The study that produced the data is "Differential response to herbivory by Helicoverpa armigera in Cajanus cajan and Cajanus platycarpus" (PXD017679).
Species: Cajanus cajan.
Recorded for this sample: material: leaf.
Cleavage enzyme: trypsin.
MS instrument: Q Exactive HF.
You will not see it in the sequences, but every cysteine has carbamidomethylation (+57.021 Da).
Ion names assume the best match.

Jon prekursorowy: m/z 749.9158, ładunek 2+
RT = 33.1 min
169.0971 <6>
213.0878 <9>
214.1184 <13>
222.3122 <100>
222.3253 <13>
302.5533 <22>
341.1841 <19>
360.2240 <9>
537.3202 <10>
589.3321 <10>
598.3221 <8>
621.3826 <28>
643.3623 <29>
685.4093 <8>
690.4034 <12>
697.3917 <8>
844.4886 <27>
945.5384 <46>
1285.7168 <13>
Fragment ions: 360.22 is y(3), 589.33 is y(5), 844.49 is y(8), 945.54 is y(9), 537.32 is y(10)++, 1285.72 is y(12), 643.36 is y(12)++, 214.12 is b(2), 341.18 is PDK internal, 598.32 is PDKTGV internal
Proposed peptide: VNPDKTGVVTQNVK, probability 90%
Chemical formula: C64H111N19O22 | Theoretical neutral mass: 1497.8151 Da | Mass error: +1.3 ppm | Explained intensity: 47% | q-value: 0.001 | Protein's organism: Cajanus cajan | Precursor neutral mass: 1497.817 Da